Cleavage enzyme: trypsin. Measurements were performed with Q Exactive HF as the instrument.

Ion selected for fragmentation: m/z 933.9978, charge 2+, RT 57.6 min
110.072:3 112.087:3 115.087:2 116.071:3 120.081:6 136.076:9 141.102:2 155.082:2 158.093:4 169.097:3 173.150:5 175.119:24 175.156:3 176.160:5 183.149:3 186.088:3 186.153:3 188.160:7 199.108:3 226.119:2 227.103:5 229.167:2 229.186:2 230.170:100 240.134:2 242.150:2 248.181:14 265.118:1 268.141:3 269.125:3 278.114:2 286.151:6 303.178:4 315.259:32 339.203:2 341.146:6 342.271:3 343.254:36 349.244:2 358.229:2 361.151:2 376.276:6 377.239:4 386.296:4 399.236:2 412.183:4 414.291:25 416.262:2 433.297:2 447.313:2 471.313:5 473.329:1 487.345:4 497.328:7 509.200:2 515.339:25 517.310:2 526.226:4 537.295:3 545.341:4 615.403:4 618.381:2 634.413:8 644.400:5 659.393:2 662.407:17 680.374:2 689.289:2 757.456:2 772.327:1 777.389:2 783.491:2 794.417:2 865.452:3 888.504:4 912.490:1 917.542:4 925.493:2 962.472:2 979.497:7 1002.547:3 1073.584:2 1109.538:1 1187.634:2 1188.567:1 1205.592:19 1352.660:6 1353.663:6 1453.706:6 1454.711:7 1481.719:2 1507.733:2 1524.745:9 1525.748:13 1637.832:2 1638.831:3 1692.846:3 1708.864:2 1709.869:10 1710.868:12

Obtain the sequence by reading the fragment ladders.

The precursor at m/z 933.9978 with charge 2+ has a neutral mass of 1865.981 Da.

y series read C-terminus first; origin at water plus a proton (19.018):
y1 175.119: +156.101 = R
y2 303.178: +128.059 = Q
y3 416.262: +113.084 = L/I
y4 517.310: +101.048 = T
y5 680.374: +163.064 = Y
y6 794.417: +114.043 = N
y7 865.452: +71.035 = A
y8 979.497: +114.045 = N
y10 1205.592: +226.095 = a gap that may be E + P (this step gives no order)
y11 1352.660: +147.068 = F
y12 1453.706: +101.046 = T
y13 1524.745: +71.039 = A
From the last y ion up to MH+: 342.24 = L/I with the terminal +229.16

b ladder, starting at 1.007 for a proton, read from the N-terminus:
b1 343.254: +342.247 = L/I with the terminal +229.16
b2 414.291: +71.037 = A
b3 515.339: +101.048 = T
b4 662.407: +147.068 = F
b6 888.504: +226.097 = a gap that may be E + P (this step gives no order)
b7 1002.547: +114.043 = N
b8 1073.584: +71.037 = A
b9 1187.634: +114.050 = N

The steps fix [+229.1629]-LATF[226.097]NANYTLQR, where a mass stands for residues that they leave open. Each L may be isoleucine.

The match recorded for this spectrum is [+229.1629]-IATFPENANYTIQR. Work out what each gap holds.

PE weighs 226.095, for the gap of 226.097.
Its calculated mass is 1865.984 Da, and the precursor gives 1865.981.

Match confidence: 0.99
Peak identities: 230.170 (cleaved tag), 343.254 (b1), 315.259 (a1), 515.339 (b3), 414.291 (b2), 175.119 (y1), 1205.592 (y10), 662.407 (b4), 1525.748 (y13+i), 1524.745 (y13), 136.076 (immonium Y), 634.413 (a4), 979.497 (y8), 497.328 (b3-H2O), 1454.711 (y12+i), 286.151 (y2-NH3), 1353.663 (y11+i), 1453.706 (y12), 120.081 (immonium F), 341.146 (PEN internal), 1352.660 (y11), 227.103 (PE internal), 644.400 (b4-H2O), 158.093 (y1-NH3), 487.345 (a3), 386.296 (a2), 303.178 (y2), 412.183 (PENA internal), 888.504 (b6), 526.226 (PENAN internal), 112.087 (immonium R-NH3), 865.452 (y7), 1002.547 (b7), 199.108 (PE-CO internal), 186.088 (NA internal), 416.262 (y3), 680.374 (y5), 925.493 (p-NH3²⁺), 1187.634 (b9), 242.150 (IQ internal), 517.310 (y4), 1073.584 (b8), 689.289 (PENANY internal), 278.114 (NY internal), 777.389 (y6-NH3), 399.236 (y3-NH3), 794.417 (y6), 962.472 (y8-NH3), 1188.567 (y10-NH3), 265.118 (YT internal)